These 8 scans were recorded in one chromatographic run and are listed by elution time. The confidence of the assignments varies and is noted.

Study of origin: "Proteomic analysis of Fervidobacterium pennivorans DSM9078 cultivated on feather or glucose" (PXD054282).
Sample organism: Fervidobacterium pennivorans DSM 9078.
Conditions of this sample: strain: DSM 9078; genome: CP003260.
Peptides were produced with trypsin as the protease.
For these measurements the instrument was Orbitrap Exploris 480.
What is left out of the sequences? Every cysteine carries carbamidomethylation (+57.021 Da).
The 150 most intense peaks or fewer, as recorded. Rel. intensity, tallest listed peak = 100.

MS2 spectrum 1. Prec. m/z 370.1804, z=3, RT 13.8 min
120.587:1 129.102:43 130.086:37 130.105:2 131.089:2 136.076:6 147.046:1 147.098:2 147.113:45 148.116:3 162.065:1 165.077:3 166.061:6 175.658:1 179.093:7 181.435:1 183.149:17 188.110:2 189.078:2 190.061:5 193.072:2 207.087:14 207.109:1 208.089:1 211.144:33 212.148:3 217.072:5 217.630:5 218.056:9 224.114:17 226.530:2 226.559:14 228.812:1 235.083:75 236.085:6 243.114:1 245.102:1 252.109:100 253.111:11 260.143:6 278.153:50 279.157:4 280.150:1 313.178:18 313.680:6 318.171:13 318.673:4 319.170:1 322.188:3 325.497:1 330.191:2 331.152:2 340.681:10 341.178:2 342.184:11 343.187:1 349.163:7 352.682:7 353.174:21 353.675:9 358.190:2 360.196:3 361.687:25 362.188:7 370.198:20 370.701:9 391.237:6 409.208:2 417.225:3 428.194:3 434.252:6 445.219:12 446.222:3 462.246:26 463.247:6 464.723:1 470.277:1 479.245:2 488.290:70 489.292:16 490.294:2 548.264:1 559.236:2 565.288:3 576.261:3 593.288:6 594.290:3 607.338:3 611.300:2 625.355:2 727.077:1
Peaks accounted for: nothing assigned
Peptide: none found

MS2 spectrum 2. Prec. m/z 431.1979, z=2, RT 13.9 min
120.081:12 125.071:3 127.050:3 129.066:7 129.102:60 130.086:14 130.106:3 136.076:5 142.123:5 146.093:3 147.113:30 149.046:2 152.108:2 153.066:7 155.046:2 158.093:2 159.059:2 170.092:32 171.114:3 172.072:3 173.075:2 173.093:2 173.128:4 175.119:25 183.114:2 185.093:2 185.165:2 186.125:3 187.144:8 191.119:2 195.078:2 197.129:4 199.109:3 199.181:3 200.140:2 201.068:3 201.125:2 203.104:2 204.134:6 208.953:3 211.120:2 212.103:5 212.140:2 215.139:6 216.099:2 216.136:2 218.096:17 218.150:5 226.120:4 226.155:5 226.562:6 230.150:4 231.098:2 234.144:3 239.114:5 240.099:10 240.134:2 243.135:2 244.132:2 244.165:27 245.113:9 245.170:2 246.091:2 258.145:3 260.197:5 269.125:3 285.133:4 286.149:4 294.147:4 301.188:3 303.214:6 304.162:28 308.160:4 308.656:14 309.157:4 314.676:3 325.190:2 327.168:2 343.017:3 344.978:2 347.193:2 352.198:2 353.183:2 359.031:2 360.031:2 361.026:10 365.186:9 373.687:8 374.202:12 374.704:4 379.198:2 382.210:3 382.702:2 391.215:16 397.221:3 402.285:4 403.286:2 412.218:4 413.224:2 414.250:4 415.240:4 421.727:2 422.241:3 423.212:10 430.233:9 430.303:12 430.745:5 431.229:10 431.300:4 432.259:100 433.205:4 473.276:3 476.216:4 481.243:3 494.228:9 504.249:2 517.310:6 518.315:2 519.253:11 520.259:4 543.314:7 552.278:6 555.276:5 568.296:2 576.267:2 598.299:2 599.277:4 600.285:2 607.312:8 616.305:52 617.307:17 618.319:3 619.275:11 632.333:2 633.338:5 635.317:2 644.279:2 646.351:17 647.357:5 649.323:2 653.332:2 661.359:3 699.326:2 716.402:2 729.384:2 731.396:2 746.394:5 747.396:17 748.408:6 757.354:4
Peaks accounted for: {"175.12": "y1", "304.16": "y2", "519.25": "y4", "616.31": "y5", "308.66": "y5^2", "246.09": "b2", "158.09": "y1-17", "286.15": "y2-18", "598.30": "y5-18", "599.28": "y5-17", "218.10": "a2", "309.16": "y5^2 iso1", "520.26": "y4 iso1", "600.29": "y5-17 iso1", "617.31": "y5 iso1"}
Peptide: NMPSQER
Reliability: 45%

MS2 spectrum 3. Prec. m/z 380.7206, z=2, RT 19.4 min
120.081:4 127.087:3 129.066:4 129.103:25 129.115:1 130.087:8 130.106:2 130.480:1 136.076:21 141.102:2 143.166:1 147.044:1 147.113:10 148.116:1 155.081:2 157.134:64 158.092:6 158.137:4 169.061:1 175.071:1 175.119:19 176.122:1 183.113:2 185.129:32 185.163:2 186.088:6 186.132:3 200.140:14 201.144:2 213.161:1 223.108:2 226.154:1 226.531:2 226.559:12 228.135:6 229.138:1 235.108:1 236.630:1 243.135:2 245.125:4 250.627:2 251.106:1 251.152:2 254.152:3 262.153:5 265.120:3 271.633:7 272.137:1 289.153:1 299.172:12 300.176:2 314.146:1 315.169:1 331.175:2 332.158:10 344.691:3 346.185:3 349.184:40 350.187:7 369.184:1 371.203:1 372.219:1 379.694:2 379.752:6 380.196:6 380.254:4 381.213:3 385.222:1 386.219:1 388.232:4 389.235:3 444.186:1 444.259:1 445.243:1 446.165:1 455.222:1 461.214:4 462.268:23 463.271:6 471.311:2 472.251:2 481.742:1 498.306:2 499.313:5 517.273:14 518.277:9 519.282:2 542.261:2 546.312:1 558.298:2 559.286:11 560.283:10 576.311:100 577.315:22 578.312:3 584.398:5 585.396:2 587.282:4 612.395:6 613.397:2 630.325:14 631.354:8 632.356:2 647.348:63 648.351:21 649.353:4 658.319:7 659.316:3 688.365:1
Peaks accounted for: {"175.12": "y1", "262.15": "y2", "349.18": "y3", "462.27": "y4", "576.31": "y5", "647.35": "y6", "185.13": "b2", "299.17": "b3", "158.09": "y1-17", "245.13": "y2-17", "331.18": "y3-18", "332.16": "y3-17", "444.26": "y4-18", "445.24": "y4-17", "558.30": "y5-18", "559.29": "y5-17", "630.33": "y6-17", "315.17": "y6-18^2", "157.13": "a2", "175.07": "int. SS", "186.09": "int. AN", "200.14": "int. NI-28", "228.14": "int. NI", "129.12": "imm(R)", "158.14": "a2 iso1", "176.12": "y1 iso1", "186.13": "b2 iso1", "201.14": "int. NI-28 iso1", "229.14": "int. NI iso1", "300.18": "b3 iso1", "350.19": "y3 iso1", "463.27": "y4 iso1", "577.32": "y5 iso1", "648.35": "y6 iso1", "649.35": "y6 iso2"}
Peptide: LANISSR
Reliability: 98%
Intensity explained: 65%
Species: Fervidobacterium pennivorans

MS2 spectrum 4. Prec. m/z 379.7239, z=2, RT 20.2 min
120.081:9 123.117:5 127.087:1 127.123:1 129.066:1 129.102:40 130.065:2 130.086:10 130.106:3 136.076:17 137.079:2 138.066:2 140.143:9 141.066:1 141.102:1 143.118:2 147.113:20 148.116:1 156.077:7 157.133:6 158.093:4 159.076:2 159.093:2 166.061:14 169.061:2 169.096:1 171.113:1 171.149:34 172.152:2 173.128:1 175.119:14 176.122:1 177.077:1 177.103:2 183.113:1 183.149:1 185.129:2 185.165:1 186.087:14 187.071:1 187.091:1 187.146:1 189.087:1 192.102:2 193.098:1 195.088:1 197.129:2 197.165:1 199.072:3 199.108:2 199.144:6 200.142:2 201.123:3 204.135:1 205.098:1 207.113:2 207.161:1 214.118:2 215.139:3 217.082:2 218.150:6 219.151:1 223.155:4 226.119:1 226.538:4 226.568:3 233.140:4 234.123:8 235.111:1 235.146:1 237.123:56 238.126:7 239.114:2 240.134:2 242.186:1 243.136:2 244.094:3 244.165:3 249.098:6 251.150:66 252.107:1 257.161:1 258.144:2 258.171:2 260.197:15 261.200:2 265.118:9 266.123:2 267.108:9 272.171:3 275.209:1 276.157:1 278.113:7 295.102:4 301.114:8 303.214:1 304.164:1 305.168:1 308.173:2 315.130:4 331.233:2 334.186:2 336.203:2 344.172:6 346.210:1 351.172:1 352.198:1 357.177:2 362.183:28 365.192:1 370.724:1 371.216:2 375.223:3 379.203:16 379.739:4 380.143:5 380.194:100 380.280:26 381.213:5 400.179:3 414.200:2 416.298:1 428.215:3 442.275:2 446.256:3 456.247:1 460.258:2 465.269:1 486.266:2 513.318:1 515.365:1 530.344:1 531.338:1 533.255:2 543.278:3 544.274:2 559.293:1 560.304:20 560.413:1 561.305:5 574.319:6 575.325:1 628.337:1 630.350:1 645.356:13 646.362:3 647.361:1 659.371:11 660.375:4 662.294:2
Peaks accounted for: {"147.11": "y1", "260.20": "y2", "375.22": "y3", "446.26": "y4", "560.30": "y5", "659.37": "y6", "199.14": "b2", "129.10": "y1-18", "130.09": "y1-17", "242.19": "y2-18", "543.28": "y5-17", "171.15": "a2", "370.72": "p-18^2", "371.22": "p-17^2", "301.11": "int. NAD", "414.20": "int. NADL", "130.11": "y1-18 iso1", "148.12": "y1 iso1", "172.15": "a2 iso1", "261.20": "y2 iso1", "561.31": "y5 iso1", "660.38": "y6 iso1"}
Peptide: VVNADLK
Reliability: 90%
Intensity explained: 23%
Species: Fervidobacterium pennivorans

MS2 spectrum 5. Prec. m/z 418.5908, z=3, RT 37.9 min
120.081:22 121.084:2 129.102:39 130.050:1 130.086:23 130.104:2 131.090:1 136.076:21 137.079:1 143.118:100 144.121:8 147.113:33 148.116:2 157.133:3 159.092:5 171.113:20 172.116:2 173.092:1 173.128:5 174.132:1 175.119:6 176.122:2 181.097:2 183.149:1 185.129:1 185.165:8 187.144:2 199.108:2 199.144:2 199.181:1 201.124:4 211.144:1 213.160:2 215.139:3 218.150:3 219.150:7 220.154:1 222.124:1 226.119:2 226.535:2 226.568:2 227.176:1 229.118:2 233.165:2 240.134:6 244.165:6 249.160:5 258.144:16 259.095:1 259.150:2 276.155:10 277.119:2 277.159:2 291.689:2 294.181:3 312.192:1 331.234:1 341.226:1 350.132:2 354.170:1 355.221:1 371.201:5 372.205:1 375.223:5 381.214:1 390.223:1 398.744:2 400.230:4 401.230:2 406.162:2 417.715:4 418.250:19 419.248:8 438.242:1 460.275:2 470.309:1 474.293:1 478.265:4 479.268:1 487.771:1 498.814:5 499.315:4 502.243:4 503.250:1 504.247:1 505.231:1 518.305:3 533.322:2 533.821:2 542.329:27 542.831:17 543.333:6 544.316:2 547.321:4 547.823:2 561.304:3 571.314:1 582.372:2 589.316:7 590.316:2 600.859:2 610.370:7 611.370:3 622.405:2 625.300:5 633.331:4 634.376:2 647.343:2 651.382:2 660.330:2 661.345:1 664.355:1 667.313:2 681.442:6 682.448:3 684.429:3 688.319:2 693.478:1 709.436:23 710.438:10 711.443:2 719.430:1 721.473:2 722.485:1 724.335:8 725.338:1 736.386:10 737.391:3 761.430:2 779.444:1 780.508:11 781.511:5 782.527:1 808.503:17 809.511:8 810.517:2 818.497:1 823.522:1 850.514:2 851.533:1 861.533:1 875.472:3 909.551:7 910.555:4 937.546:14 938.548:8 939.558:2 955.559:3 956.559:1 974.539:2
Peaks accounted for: {"147.11": "y1", "276.16": "y2", "375.22": "y3", "474.29": "y4", "684.43": "y6", "498.81": "y9^2", "542.33": "y10^2", "171.11": "b2", "258.14": "b3", "129.10": "y1-18", "130.09": "y1-17", "533.32": "y10-18^2", "240.13": "b3-18", "861.53": "b9-18", "143.12": "a2", "173.13": "int. LS-28", "183.15": "int. PI-28", "185.17": "int. IV-28", "199.14": "int. VV", "201.12": "int. LS", "211.14": "int. PI", "213.16": "int. IV", "229.12": "int. VE", "400.23": "int. SGVR", "130.10": "y1-18 iso1", "131.09": "y1-17 iso1", "144.12": "a2 iso1", "148.12": "y1 iso1", "172.12": "b2 iso1", "174.13": "int. LS-28 iso1", "259.15": "b3 iso1", "277.16": "y2 iso1", "401.23": "int. SGVR iso1", "499.32": "y9^2 iso1", "533.82": "y10-18^2 iso1", "542.83": "y10^2 iso1", "543.33": "y10^2 iso2"}
Peptide: GLSGVRPIVVEK
Reliability: 98%
Intensity explained: 47%
Species: Fervidobacterium pennivorans

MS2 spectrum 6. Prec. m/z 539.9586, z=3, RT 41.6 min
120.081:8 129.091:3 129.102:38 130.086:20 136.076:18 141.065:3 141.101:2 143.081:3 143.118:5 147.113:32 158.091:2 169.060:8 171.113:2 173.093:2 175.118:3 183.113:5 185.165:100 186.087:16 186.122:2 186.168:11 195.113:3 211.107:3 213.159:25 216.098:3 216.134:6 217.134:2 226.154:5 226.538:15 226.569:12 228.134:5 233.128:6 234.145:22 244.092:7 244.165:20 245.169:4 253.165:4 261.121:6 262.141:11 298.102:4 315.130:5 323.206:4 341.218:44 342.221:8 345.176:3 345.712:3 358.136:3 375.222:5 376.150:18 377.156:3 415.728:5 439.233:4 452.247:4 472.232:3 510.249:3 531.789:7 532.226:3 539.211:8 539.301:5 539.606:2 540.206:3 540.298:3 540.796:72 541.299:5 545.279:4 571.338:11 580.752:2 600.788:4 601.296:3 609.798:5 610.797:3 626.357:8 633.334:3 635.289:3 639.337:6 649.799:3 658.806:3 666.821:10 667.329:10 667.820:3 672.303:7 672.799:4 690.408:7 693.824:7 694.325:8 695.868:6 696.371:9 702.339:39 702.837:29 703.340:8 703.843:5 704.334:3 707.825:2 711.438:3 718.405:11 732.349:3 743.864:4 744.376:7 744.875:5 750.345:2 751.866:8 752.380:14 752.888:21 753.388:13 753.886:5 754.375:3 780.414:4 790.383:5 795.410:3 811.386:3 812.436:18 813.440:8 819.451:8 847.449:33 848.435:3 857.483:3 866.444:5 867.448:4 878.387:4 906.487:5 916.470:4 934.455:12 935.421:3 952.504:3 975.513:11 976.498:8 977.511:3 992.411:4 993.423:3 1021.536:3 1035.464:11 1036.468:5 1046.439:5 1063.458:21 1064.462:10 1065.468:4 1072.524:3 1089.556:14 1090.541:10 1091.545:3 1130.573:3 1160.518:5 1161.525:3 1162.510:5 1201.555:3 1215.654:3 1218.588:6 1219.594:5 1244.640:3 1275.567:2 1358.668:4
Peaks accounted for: {"147.11": "y1", "262.14": "y2", "375.22": "y3", "639.34": "y5", "1021.54": "y9", "695.87": "y12^2", "752.89": "y13^2", "228.13": "b2", "129.10": "y1-18", "130.09": "y1-17", "744.38": "y13-17^2", "211.11": "b2-17", "136.08": "imm(Y)", "696.37": "y12^2 iso1", "744.88": "y13-17^2 iso1", "753.39": "y13^2 iso1", "753.89": "y13^2 iso2"}
Peptide: INNVRPAVDYTLDK
Reliability: 90%
Intensity explained: 16%
Species: Fervidobacterium pennivorans

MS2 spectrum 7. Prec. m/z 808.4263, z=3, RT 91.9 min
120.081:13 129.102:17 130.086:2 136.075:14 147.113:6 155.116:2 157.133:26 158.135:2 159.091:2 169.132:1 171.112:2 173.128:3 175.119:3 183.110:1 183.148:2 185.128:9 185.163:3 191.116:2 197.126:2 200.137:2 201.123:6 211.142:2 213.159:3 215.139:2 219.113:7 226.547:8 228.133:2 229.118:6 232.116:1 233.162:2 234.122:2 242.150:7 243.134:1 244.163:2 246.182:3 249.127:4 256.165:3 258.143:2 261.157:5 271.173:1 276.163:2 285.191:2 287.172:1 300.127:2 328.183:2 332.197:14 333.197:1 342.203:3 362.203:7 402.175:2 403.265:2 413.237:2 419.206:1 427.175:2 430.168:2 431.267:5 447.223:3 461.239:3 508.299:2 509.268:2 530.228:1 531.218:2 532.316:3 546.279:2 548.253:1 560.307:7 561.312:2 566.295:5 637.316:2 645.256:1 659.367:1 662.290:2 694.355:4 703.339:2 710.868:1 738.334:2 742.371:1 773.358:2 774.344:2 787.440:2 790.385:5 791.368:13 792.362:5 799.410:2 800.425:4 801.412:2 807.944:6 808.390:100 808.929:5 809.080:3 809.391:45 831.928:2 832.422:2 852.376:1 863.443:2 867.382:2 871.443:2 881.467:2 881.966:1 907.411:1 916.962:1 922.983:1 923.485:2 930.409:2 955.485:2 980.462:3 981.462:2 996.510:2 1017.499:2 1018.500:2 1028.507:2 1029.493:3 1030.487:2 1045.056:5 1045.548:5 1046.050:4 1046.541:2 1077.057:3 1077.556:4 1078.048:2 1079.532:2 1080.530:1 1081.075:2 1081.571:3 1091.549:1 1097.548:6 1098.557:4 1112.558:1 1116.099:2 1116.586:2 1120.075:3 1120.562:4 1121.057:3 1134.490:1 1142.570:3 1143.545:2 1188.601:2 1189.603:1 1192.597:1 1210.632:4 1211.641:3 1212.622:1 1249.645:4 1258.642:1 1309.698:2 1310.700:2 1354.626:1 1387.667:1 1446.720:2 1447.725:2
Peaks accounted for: nothing assigned
Peptide: no peptide assigned

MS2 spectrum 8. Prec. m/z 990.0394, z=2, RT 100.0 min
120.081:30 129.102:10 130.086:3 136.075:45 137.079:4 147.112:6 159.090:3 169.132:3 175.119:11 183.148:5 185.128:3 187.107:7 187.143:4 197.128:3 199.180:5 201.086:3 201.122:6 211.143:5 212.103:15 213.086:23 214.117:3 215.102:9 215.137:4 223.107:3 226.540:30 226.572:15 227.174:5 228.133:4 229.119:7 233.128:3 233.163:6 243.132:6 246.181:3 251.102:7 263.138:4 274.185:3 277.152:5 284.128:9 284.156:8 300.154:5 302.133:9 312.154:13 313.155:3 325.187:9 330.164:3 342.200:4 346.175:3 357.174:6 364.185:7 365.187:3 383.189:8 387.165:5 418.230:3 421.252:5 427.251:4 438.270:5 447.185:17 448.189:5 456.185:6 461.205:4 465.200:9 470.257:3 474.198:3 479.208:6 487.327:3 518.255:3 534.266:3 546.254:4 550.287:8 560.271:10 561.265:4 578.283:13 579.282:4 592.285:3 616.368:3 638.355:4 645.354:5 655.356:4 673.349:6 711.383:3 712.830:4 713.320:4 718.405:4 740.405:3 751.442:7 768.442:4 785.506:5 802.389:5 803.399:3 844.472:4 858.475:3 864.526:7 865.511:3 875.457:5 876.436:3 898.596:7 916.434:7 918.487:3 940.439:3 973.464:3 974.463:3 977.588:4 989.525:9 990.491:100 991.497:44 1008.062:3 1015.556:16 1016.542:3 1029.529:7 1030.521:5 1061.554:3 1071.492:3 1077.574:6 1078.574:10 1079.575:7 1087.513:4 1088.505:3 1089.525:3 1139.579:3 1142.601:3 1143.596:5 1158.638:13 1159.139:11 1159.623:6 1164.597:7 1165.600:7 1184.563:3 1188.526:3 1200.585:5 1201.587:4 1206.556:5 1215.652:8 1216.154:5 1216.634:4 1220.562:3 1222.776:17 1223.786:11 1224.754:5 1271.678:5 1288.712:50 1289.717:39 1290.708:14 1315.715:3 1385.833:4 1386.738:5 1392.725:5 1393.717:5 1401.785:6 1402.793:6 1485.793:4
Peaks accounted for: {"147.11": "y1", "487.33": "y4", "616.37": "y5", "1078.57": "y9", "1288.71": "y11", "1401.79": "y12", "215.10": "b2", "302.13": "b3", "465.20": "b4", "578.28": "b5", "129.10": "y1-18", "130.09": "y1-17", "1061.55": "y9-17", "1271.68": "y11-17", "447.19": "b4-18", "560.27": "b5-18", "673.35": "b6-18", "187.11": "a2", "550.29": "a5", "346.18": "int. SYL-18", "357.17": "int. IEN", "364.19": "int. SYL", "470.26": "int. IENL", "136.08": "imm(Y)", "137.08": "imm(Y) iso1", "365.19": "int. SYL iso1", "448.19": "b4-18 iso1", "579.28": "b5 iso1", "1079.58": "y9 iso1", "1289.72": "y11 iso1", "1402.79": "y12 iso1"}
Peptide: DVSYLIPIGYEIENLLK
Reliability: 90%
Intensity explained: 28%
Species: Fervidobacterium pennivorans